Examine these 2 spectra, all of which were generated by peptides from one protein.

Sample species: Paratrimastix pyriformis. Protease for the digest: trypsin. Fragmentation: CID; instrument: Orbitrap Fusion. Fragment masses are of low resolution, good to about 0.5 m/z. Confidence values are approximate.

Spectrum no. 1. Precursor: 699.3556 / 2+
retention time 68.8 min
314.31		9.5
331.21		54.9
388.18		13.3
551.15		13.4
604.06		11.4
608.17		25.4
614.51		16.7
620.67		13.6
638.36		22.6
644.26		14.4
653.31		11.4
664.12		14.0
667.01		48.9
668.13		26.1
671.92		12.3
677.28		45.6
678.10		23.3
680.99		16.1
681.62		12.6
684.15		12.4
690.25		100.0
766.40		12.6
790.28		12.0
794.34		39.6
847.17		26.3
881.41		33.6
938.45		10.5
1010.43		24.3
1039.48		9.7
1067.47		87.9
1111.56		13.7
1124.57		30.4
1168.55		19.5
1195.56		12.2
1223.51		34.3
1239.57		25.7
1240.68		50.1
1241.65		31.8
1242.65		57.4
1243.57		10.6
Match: (+229.16)-GTYGWSGEGVR
Confidence: 0.99
Peak identities: 331.21 (y3) | 388.18 (b2) | 551.15 (b3) | 608.17 (b4) | 690.25 (p-H2O^2) | 766.40 (a5) | 790.28 (y7) | 794.34 (b5) | 881.41 (b6) | 938.45 (b7) | 1010.43 (y9) | 1039.48 (a8) | 1067.47 (b8) | 1111.56 (y10) | 1124.57 (b9) | 1195.56 (a10) | 1223.51 (b10)

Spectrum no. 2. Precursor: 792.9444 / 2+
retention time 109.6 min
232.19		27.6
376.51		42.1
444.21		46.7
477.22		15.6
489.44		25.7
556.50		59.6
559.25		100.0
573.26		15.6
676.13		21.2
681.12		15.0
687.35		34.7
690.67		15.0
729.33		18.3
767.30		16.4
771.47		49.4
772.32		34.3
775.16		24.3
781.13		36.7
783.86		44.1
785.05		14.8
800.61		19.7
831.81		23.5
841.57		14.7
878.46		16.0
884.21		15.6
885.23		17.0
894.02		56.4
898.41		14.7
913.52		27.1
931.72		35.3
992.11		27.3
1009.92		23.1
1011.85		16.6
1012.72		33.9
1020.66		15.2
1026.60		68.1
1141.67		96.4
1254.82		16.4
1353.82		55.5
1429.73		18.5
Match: (+229.16)-TLDQILVEPDGR
Confidence: 0.99
Peak identities: 232.19 (y2) | 444.21 (y4 or b2) | 559.25 (b3) | 573.26 (y5) | 687.35 (b4) | 767.30 (y7-H2O) | 783.86 (p-H2O^2) | 800.61 (b5) | 898.41 (y8) | 913.52 (b6) | 1012.72 (b7) | 1026.60 (y9) | 1141.67 (y10 or b8) | 1254.82 (y11) | 1353.82 (b10)

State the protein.
Flavo-diiron protein FprA1 (PAPYR_9608, A0ABQ8UF57).

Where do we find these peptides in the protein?
GTYGWSGEGVR (355-365), TLDQILVEPDGR (1138-1149).

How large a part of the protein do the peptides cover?
Covered residues: 23/1335 (2%).